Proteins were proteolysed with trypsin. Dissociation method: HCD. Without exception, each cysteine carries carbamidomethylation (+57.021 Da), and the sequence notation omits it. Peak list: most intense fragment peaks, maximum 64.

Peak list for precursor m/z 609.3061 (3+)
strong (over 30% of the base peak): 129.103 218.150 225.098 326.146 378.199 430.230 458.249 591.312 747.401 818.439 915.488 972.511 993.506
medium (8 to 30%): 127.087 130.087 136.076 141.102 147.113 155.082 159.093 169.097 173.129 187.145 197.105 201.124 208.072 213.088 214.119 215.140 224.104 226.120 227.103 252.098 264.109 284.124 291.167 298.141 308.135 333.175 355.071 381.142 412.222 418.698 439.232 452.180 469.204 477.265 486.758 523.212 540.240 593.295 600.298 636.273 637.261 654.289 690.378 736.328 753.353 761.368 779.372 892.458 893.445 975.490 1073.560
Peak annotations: 147.113 y(1) +K; 291.167 y(3) +GS; 378.199 y(4) +S; 477.265 y(5) +V; 591.312 y(6) +N; 690.378 y(7) +V; 747.401 y(8) +G; 818.439 y(9) +A; 915.488 y(10) +P; 458.249 y(10) 2+; 972.511 y(11) +G; 486.758 y(11) 2+; 1073.560 y(12) +T; 469.204 b(5); 540.240 b(6) +A; 654.289 b(7) +N; 753.353 b(8) +V; 129.103 y(1)-H2O; 130.087 y(1)-NH3; 252.098 b(3)-NH3; 381.142 b(4)-NH3; 452.180 b(5)-NH3; 523.212 b(6)-NH3; 636.273 b(7)-H2O; 637.261 b(7)-NH3; 736.328 b(8)-NH3; 127.087 internal-GP-CO; 141.102 internal-PA-CO; 155.082 internal-GP; 169.097 internal-PA; 173.129 internal-VT-CO; 201.124 internal-VT; 214.119 internal-NV; 226.120 internal-GPA; 227.103 internal-PE; 284.124 internal-GPE; 298.141 internal-PEA; 439.232 internal-PAGVN
Interpretation: NGPEAANVTGPAGVNVSGSK [99%]
Formula: C75H124N24O29 | Precursor error: -0.1 ppm | Bond coverage: 14 of 19 | Residues whose order the peaks leave open: N1-A5, G18-S19